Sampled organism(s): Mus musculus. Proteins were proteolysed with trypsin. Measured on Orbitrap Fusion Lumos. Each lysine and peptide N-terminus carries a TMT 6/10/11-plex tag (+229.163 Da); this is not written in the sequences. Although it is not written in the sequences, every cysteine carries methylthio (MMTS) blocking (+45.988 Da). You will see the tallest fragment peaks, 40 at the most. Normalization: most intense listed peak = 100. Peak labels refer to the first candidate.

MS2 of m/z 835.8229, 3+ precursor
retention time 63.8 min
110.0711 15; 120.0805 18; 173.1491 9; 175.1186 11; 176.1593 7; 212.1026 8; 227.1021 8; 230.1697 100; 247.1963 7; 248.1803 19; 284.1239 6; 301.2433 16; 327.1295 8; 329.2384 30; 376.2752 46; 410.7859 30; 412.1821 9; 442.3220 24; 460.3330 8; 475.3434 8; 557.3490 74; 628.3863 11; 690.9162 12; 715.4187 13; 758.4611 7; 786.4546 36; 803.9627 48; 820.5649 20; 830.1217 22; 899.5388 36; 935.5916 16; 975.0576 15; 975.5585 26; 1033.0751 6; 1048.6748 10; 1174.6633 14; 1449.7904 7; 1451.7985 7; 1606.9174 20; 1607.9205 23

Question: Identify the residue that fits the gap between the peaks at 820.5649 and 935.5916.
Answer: A residue mass of 115.0269, that of aspartate (D), matches the observed gap of 115.0267.

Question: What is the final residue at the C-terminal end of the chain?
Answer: Lysine, i.e. K.

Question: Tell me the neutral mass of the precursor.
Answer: In daltons, 2504.447, from (m/z − 1.00728) × 3.

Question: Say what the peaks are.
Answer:
376.2752,y1
820.5649,y3
410.7859,y3^2+
935.5916,y4
1048.6748,y5
690.9162,y8^2+
1606.9174,y10
803.9627,y10^2+
975.0576,y14^2+
329.2384,b1
442.3220,b2
557.3490,b3
628.3863,b4
715.4187,b5
786.4546,b6
899.5388,b7
301.2433,a1
758.4611,a6
227.1021,internal PE
284.1239,internal PEG
412.1821,internal PEGQ
120.0805,imm F
230.1697,cleaved tag
975.5585,y14^2+ 13C
1607.9205,y10 13C

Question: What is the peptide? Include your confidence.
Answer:
1. VLN(+0.98)ASAIPEGQFIDSKK (prob. 99%)